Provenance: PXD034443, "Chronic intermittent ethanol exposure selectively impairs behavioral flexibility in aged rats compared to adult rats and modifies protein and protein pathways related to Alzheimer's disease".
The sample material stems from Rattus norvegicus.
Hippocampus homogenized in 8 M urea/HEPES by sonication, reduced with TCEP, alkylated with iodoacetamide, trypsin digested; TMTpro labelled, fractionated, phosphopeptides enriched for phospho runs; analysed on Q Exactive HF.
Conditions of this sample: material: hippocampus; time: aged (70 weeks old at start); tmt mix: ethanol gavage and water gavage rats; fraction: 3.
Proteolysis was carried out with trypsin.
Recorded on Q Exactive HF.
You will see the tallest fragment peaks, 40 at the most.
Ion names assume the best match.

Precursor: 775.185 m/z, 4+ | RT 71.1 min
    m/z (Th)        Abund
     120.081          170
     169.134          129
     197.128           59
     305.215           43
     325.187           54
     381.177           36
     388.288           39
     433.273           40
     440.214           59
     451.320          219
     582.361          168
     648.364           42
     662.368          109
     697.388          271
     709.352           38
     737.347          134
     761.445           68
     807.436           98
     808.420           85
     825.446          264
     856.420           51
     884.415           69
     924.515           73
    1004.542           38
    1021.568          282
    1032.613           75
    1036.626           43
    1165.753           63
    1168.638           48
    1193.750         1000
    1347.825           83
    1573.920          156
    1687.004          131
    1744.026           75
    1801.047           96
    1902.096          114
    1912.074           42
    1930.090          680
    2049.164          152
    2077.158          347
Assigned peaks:
- 451.320: y1
- 582.361: y2
- 697.388: y3
- 825.446: y4
- 924.515: y5
- 1021.568: y6
- 1168.638: y7
- 433.273: b1
- 648.364: b3
- 761.445: b4
- 1193.750: b5
- 1347.825: b7
- 1573.920: b9
- 1687.004: b10
- 1744.026: b11
- 1801.047: b12
- 1930.090: b13
- 2077.158: b14
- 807.436: y4-H2O
- 808.420: y4-NH3
- 1004.542: y6-NH3
- 1912.074: b13-H2O
- 1165.753: a5
- 1902.096: a13
- 2049.164: a14
- 169.134: int PV-CO
- 197.128: int PV
- 325.187: int PVQ
- 381.177: int PGPE
- 440.214: int PVQD
- 120.081: Imm-F
- 305.215: cleaved tag
Assignment: (+304.21)-QQSIK(+304.21)PGPELGGEFPVQDMK(+304.21) (prob. 99%)
Modifications: a TMTpro tag on the N-terminus, a TMTpro tag on K5 and a TMTpro tag on K20
Elemental formula: C120[13C]21H228N28[15N]6O40S
Calculated monoisotopic mass: 3096.7099 Da
Share of listed intensity explained: 90%
Backbone bonds with an ion: 16 of 19
Protein match: MAP kinase-activating death domain protein (Madd, O08873)
Location: 1488-1507
Protein's organism: Rattus norvegicus
Observed mass: 3096.711 Da